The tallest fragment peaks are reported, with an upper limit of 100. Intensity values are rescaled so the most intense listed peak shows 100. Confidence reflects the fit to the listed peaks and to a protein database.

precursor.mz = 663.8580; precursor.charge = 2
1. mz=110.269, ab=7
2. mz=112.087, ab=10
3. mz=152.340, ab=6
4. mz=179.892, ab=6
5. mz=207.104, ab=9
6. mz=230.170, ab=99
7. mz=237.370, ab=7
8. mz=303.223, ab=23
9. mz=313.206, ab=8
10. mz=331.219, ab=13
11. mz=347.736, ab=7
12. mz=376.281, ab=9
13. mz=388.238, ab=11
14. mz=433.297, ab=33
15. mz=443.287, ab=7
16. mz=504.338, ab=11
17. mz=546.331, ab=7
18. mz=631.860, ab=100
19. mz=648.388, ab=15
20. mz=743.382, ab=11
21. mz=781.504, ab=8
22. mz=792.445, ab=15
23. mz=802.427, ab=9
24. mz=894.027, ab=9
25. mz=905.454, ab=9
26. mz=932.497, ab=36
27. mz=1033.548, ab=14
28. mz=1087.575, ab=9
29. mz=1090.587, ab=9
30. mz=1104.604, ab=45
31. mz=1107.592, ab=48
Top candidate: [+229.1629]-TGM[+15.9949]GSGSAGK[+229.1629] (secure, 99%)
PTMs: a TMT 6/10/11-plex tag on the N-terminus, oxidation on M3 and a TMT 6/10/11-plex tag on K10; Chemical formula: C48[13C]8H97N13[15N]2O19S; Calculated monoisotopic mass: 1325.7015 Da; Matched intensity: 60%; Protein match: C2 domain-containing protein 5 (C2CD5, Q86YS7); Position in protein: 317-326; Taxon: Homo sapiens; Precursor neutral mass: 1325.701 Da
Interpreted peaks: tag ion at 230.170; a1 at 303.223; b1 at 331.219; y1 at 376.281; b2 at 388.238; y2 at 433.297; y3 at 504.338; prec-CH4SO++ at 631.860; y5 at 648.388; y7 at 792.445; y9-CH4SO at 932.497

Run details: The sample analysed here came from Homo sapiens. Sample details: material: lysate mix of HEK293, K-562, HepG2 cells and placenta; method: kinobeads pull-down, TMT labelled. Digestion of the proteins employed trypsin.